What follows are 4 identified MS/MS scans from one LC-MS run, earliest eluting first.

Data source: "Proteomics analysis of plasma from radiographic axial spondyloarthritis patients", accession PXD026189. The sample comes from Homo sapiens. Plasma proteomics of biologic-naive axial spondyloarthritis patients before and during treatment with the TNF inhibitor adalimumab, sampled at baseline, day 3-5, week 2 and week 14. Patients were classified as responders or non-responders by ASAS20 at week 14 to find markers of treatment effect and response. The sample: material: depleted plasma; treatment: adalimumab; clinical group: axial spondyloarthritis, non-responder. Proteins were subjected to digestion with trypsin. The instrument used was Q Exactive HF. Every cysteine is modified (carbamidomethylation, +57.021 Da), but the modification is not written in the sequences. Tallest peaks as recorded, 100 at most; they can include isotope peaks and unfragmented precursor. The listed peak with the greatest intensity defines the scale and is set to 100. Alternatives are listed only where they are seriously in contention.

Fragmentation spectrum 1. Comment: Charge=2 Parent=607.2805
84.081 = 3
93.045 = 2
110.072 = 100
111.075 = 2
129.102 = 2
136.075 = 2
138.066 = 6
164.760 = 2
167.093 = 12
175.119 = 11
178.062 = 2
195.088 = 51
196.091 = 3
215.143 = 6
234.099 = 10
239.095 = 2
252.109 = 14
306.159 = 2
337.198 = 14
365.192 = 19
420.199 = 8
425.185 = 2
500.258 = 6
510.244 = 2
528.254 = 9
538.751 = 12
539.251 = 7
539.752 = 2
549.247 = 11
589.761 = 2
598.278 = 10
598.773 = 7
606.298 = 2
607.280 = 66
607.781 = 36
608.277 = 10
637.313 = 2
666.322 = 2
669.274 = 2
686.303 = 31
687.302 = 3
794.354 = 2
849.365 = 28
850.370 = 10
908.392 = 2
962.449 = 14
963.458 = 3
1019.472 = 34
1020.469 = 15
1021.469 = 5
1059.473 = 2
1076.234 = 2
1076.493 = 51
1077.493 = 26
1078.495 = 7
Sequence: HGGLYHENMR, probability 0.99
Explained peaks: 175.12 y1, 306.16 y2, 420.20 y3, 549.25 y4, 686.30 y5, 849.37 y6, 425.19 y6++, 962.45 y7, 1019.47 y8, 510.24 y8++, 1076.49 y9, 538.75 y9++, 195.09 b2, 252.11 b3, 365.19 b4, 528.25 b5, 794.35 b7, 908.39 b8, 669.27 y5-NH3, 1059.47 y9-NH3, 234.10 b3-H2O, 167.09 a2, 337.20 a4, 500.26 a5, 598.28 parent-H2O++, 607.28 parent++, 110.07 immonium H, 136.08 immonium Y, 111.08 immonium H iso1, 196.09 b2 iso1, 539.25 y9++ iso1, 539.75 y9++ iso2, 607.78 parent++ iso1, 608.28 parent++ iso2, 687.30 y5 iso1, 850.37 y6 iso1, 963.46 y7 iso1, 1020.47 y8 iso1, 1021.47 y8 iso2, 1077.49 y9 iso1, 1078.50 y9 iso2

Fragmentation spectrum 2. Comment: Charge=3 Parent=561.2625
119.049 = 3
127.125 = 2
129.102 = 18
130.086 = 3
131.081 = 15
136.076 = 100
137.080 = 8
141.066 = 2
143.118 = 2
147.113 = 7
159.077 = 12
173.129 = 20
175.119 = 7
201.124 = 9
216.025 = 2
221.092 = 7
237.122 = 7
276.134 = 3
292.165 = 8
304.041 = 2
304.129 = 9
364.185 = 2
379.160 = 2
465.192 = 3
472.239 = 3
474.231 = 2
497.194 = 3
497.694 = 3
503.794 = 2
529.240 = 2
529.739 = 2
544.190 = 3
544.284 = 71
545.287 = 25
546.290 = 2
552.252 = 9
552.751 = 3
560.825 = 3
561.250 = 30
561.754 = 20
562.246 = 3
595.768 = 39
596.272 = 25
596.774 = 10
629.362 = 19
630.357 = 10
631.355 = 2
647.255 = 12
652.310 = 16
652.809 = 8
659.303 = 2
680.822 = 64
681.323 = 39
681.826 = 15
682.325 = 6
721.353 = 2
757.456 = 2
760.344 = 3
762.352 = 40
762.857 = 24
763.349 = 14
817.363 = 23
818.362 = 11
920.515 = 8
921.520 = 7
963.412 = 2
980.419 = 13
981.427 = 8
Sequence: GTYGLSCQRDPNTGR, probability 0.99
Explained peaks: 175.12 y1, 544.28 y5, 659.30 y6, 472.24 y8++, 552.25 y9++, 595.77 y10++, 652.31 y11++, 680.82 y12++, 762.35 y13++, 159.08 b2, 379.16 b4, 141.07 b2-H2O, 304.13 b3-H2O, 474.23 b5-H2O, 131.08 a2, 173.13 internal LS-CO, 201.12 internal LS, 221.09 internal YG, 136.08 immonium Y, 137.08 immonium Y iso1, 545.29 y5 iso1, 546.29 y5 iso2, 552.75 y9++ iso1, 596.27 y10++ iso1, 596.77 y10++ iso2, 652.81 y11++ iso1, 681.32 y12++ iso1, 681.83 y12++ iso2, 682.33 y12++ iso3, 762.86 y13++ iso1

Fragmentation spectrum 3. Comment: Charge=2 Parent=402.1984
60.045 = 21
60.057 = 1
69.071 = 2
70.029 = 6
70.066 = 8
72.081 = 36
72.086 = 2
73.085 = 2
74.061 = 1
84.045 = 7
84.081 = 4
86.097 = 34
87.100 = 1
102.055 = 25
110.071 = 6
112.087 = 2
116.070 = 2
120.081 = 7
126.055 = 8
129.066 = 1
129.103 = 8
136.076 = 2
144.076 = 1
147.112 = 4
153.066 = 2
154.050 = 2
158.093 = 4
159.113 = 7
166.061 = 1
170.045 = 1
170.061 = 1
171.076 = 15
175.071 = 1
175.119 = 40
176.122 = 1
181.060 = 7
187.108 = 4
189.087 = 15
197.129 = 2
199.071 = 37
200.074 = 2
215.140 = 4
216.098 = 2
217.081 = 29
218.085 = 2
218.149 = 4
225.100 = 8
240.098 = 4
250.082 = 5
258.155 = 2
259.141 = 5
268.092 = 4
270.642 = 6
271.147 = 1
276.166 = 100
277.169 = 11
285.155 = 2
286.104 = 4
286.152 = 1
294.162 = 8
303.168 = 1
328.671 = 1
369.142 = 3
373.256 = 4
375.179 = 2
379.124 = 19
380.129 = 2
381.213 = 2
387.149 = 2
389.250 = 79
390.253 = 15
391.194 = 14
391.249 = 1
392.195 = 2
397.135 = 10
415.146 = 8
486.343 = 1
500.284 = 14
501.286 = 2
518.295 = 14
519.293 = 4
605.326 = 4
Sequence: [Gln->pyro-Glu]-QSSEITR, probability 0.99
Explained peaks: 175.12 y1, 276.17 y2, 389.25 y3, 518.30 y4, 605.33 y5, 303.17 y5++, 199.07 b2, 286.10 b3, 415.15 b4, 158.09 y1-NH3, 258.16 y2-H2O, 259.14 y2-NH3, 500.28 y4-H2O, 294.16 y5-H2O++, 181.06 b2-H2O, 268.09 b3-H2O, 397.14 b4-H2O, 84.05 a1, 171.08 a2, 387.15 a4, 175.07 internal SS, 189.09 internal SE-CO, 197.13 internal IT-H2O, 215.14 internal IT, 217.08 internal SE, 60.05 immonium S, 74.06 immonium T, 86.10 immonium L/I, 102.06 immonium E, 112.09 immonium R-NH3, 87.10 immonium L/I iso1, 176.12 y1 iso1, 200.07 b2 iso1, 218.09 internal SE iso1, 277.17 y2 iso1, 390.25 y3 iso1, 501.29 y4-H2O iso1, 519.29 y4 iso1

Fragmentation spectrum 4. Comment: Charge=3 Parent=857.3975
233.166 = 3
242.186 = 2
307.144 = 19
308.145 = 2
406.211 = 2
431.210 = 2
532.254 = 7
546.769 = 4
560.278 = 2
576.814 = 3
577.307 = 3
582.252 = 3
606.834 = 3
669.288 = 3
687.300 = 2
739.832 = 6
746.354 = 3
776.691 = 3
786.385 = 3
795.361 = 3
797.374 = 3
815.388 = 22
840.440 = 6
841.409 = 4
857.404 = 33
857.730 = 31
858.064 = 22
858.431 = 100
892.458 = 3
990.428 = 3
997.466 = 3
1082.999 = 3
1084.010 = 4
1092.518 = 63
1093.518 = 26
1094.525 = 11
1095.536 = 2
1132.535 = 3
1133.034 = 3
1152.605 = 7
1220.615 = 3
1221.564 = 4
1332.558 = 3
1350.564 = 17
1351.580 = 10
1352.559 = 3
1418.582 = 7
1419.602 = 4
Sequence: KDCKDVDECSLKPSICGTAVCK, probability 0.90
Explained peaks: 307.14 y2, 406.21 y3, 795.36 y7, 1092.52 y10, 546.77 y10++, 1220.62 y11, 1084.01 y19++, 1221.56 y21++, 532.25 b4, 746.35 b6, 990.43 b8, 1350.56 b11, 739.83 b12++, 1083.00 b19++, 1132.54 b20++, 560.28 y5-H2O, 1332.56 b11-H2O, 242.19 internal LK, 308.15 y2 iso1, 1093.52 y10 iso1, 1094.53 y10 iso2, 1095.54 y10 iso3, 1133.03 b20++ iso1